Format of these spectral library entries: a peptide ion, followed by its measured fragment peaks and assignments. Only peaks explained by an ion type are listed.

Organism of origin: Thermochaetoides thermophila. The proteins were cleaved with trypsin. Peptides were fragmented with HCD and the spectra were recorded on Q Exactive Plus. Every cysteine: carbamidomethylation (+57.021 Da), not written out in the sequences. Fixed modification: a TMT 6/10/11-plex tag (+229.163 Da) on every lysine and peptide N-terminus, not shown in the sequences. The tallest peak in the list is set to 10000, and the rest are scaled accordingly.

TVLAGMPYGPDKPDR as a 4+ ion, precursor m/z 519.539
- 104.0527	1997 [imm M]
- 136.0753	498 [imm Y]
- 175.1186	1699 [y1]
- 230.1697	1388 [cleaved tag]
- 233.1279	1575 [int PY-CO]
- 261.1224	571 [int PY]
- 318.1435	345 [int PYG]
- 331.2170	617 [b1]
- 372.7308	2130 [y4²⁺]
- 387.1976	433 [y3]
- 402.2909	254 [a2]
- 425.2283	1191 [y9³⁺]
- 430.2847	1943 [b2]
- 478.7707	1066 [y6²⁺]
- 507.2814	4365 [y7²⁺]
- 530.2230	249 [int PYGPD]
- 543.3690	2632 [b3]
- 570.3436	232 [int PDK]
- 588.8130	4050 [y8²⁺]
- 614.4060	1777 [b4]
- 628.8313	355 [y9-NH3²⁺]
- 637.3394	9741 [y9²⁺]
- 671.4277	10000 [b5]
- 731.3676	393 [y11²⁺]
- 744.4583	443 [y4]
- 774.4749	670 [a6]
- 802.4694	1974 [b6]
- 1013.5581	493 [y7]
- 1176.6218	304 [y8]
Match probability: 99%

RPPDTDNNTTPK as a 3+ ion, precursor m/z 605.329
- 230.1694	2320 [cleaved tag]
- 237.1678	1467 [y2²⁺]
- 348.2043	4984 [b4²⁺]
- 376.2753	2486 [y1]
- 386.2704	1101 [b1]
- 456.2416	4489 [b6²⁺]
- 473.3275	10000 [y2]
- 513.2650	509 [b7²⁺]
- 570.2822	1814 [b8²⁺]
- 574.3759	1597 [y3]
- 599.3303	1748 [parent-H2O³⁺]
- 599.6576	5191 [parent-NH3³⁺]
- 611.8030	745 [b9-H2O²⁺]
- 620.8079	2371 [b9²⁺]
- 662.3275	982 [b10-H2O²⁺]
- 671.3331	1841 [b10²⁺]
- 675.4233	1551 [y4]
- 678.3750	763 [b4-NH3]
- 903.5106	1434 [y6]
- 911.4672	739 [b6]
- 1025.5145	625 [b7]
- 1119.5817	1084 [y8]
- 1139.5566	770 [b8]
- 1341.6547	694 [b10]
Match probability: 99%

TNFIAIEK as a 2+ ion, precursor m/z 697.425
- 230.1696	9023 [cleaved tag]
- 331.2169	2013 [b1]
- 376.2746	8530 [y1]
- 445.2600	1886 [b2]
- 505.3171	10000 [y2]
- 564.3345	1357 [a3]
- 592.3275	2988 [b3]
- 618.4010	4255 [y3]
- 689.4316	4783 [y4]
- 705.4138	2827 [b4]
- 776.4490	2243 [b5]
- 802.5214	1261 [y5]
Match probability: 99%

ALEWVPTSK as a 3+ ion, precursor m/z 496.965
- 159.0913	1803 [imm W]
- 171.1124	1060 [int PT-CO]
- 181.0968	158 [int PT-H2O]
- 199.1074	751 [int PT]
- 230.1697	1041 [cleaved tag]
- 273.2118	191 [a1]
- 301.2065	885 [b1]
- 322.2017	212 [y4-H2O²⁺]
- 331.2068	2966 [y4²⁺]
- 376.2748	1238 [y1]
- 386.2956	233 [a2]
- 414.2903	1270 [b2]
- 445.2957	140 [y2-H2O]
- 463.3068	4558 [y2]
- 515.3383	696 [a3]
- 543.3331	10000 [b3]
- 546.3428	383 [y3-H2O]
- 564.3543	5107 [y3]
- 643.3970	959 [y4-H2O]
- 661.4072	9204 [y4]
- 701.4177	2185 [a4]
- 729.4124	8550 [b4]
- 800.4864	643 [a5]
- 828.4810	1974 [b5]
Match probability: 99%

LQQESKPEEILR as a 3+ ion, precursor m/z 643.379
- 158.0921	591 [y1-NH3]
- 175.1187	5797 [y1]
- 227.1024	592 [int PE]
- 230.1699	5301 [cleaved tag]
- 271.1761	1296 [y2-NH3]
- 288.2025	456 [y2]
- 315.2587	1335 [a1]
- 343.2535	2176 [b1]
- 356.1446	1030 [int PEE]
- 401.2863	2163 [y3]
- 471.3130	1361 [b2]
- 530.3287	1516 [y4]
- 557.3456	462 [y7²⁺]
- 577.8514	410 [b6-H2O²⁺]
- 586.8549	6607 [b6²⁺]
- 599.3710	996 [b3]
- 600.8605	3017 [y8²⁺]
- 637.3772	1115 [parent-H2O³⁺]
- 637.7070	2511 [parent-NH3³⁺]
- 665.3824	605 [y9²⁺]
- 699.9028	3227 [b8²⁺]
- 720.8983	408 [y10-NH3²⁺]
- 728.4143	2090 [b4]
- 756.4235	4962 [y6]
- 764.4240	10000 [b9²⁺]
- 784.4363	576 [y11-H2O²⁺]
- 784.9299	1555 [y11-NH3²⁺]
- 793.4401	3997 [y11²⁺]
- 815.4464	751 [b5]
- 820.9665	5768 [b10²⁺]
- 877.5010	5802 [b11²⁺]
- 1200.7114	496 [y8]
Match probability: 99%

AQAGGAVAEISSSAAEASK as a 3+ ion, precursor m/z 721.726
- 173.0916	261 [int AE-CO]
- 201.0864	2136 [int AE]
- 201.1230	336 [int IS]
- 230.1695	1570 [cleaved tag]
- 272.1226	261 [int AAE]
- 300.1541	536 [int VAE]
- 376.2744	3469 [y1]
- 429.2667	258 [b2]
- 463.3063	4858 [y2]
- 500.3011	400 [b3]
- 534.3433	5029 [y3]
- 557.3218	336 [b4]
- 614.3446	1104 [b5]
- 645.3766	674 [y4-H2O]
- 657.3895	260 [a6]
- 663.3861	4646 [y4]
- 685.3813	6108 [b6]
- 734.4229	5913 [y5]
- 784.4498	6035 [b7]
- 805.4596	2507 [y6]
- 855.4871	3811 [b8]
- 874.4796	244 [y7-H2O]
- 892.4912	1899 [y7]
- 961.5144	286 [y8-H2O]
- 979.5235	1561 [y8]
- 984.5288	10000 [b9]
- 1048.5493	277 [y9-H2O]
- 1066.5547	2047 [y9]
- 1097.6124	1658 [b10]
- 1179.6423	274 [y10]
- 1184.6389	587 [b11]
Match probability: 99%